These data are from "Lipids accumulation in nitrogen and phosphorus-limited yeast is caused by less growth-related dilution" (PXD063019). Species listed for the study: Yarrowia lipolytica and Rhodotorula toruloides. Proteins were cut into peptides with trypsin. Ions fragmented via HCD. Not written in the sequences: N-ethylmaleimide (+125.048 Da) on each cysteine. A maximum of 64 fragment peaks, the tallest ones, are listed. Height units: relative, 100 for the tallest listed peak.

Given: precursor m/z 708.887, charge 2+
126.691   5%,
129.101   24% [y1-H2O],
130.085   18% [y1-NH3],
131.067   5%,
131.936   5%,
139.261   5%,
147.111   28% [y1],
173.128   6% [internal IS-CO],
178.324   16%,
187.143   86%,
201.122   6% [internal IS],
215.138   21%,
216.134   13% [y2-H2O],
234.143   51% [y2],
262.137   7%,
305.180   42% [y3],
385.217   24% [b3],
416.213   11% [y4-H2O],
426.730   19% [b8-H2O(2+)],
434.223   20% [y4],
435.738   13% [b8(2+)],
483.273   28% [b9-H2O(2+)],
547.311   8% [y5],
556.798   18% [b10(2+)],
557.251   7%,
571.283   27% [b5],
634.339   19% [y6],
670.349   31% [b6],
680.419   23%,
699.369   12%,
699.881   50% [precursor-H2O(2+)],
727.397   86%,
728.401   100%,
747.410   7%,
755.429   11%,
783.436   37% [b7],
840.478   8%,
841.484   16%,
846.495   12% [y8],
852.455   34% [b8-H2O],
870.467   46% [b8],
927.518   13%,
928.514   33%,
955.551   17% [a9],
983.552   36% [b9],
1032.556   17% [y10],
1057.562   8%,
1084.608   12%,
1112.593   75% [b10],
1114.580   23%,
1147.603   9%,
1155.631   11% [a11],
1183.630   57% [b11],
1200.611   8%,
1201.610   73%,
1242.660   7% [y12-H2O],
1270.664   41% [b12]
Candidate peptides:
#1 RLDADVISIEASK | 99%
Modifications: none; Formula: C60H105N17O22; Monoisotopic mass: 1415.7620 Da; Explained intensity: 59%; Backbone bonds with an ion: 9 of 12; Measured neutral mass: 1415.759 Da; Residues the ladder does not order: R1-D3, A4-D5